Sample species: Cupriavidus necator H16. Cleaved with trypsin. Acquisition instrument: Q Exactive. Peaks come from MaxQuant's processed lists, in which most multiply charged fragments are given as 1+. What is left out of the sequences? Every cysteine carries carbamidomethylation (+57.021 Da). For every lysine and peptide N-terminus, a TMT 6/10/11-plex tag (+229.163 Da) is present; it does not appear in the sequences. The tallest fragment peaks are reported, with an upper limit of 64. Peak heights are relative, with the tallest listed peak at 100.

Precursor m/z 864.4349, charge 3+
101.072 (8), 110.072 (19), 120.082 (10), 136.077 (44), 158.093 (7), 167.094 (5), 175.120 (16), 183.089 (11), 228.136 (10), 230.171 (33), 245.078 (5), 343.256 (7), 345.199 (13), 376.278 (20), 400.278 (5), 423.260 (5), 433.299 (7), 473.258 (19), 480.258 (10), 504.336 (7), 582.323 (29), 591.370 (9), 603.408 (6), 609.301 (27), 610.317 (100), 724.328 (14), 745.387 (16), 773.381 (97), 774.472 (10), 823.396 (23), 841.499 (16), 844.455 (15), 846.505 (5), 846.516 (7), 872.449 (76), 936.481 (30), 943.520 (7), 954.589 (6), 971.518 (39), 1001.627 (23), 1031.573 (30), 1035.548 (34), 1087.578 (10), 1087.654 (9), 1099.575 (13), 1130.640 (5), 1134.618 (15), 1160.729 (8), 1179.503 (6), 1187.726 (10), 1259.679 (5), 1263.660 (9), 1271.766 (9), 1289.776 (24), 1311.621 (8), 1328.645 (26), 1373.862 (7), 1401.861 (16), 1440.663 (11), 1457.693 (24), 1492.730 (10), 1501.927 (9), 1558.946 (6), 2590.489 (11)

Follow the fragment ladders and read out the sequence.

Precursor: m/z 864.4349; charge: 3+; neutral mass: 2590.283 Da.

Reading the y ions from the C-terminus, with water plus a proton (19.018) as the start:
y1 175.120: +156.102 = R
y 480.258: +305.138 = a gap, not read here
y 609.301: +129.043 = E
y 724.328: +115.027 = D
y 823.396: +99.068 = V
y 936.481: +113.085 = L/I
y 1035.548: +99.067 = V
y 1134.618: +99.070 = V
y 1263.660: +129.042 = E
y 1492.730: +229.070 = a gap that could be D + N
Last y -> MH+ (whole peptide): 1098.56 = a gap, not read here

b series from the N-terminal end, starting value H+ (1.007):
b1 345.199: +344.192 = D with the terminal +229.16
b2 473.258: +128.059 = Q
b3 610.317: +137.059 = H
b4 773.381: +163.064 = Y
b5 872.449: +99.068 = V
b6 971.518: +99.069 = V
b7 1099.575: +128.057 = Q
b9 1328.645: +229.070 = a gap that could be D + N
b10 1457.693: +129.048 = E

Putting the steps together: DQHYVVQ(229.070 Da)EVVLVDE(305.138 Da)R. This is not a full sequence. Leu and Ile weigh the same, so both are written L.

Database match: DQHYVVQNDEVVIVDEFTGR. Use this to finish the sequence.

The gap of 229.070 is ND, calculated 229.070.
The gap of 305.138 is FTG, calculated 305.138.
The whole peptide comes to 2590.287 Da, against 2590.283 measured.

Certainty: 99%
Explained peaks:
immonium Q 101.072
immonium H 110.072
immonium F 120.082
immonium Y 136.077
y1-NH3 158.093
y1 175.120
internal VQ 228.136
whole tag 230.171
internal DE 245.078
b1 345.199
b2 473.258
y4 480.258
a3 582.323
y5 609.301
b3 610.317
y6 724.328
a4 745.387
b4 773.381
y7 823.396
a5 844.455
b5 872.449
y8 936.481
a6 943.520
b6 971.518
y9 1035.548
b7 1099.575
y10 1134.618
y11 1263.660
b9-NH3 1311.621
b9 1328.645
b10-NH3 1440.663
b10 1457.693
y13 1492.730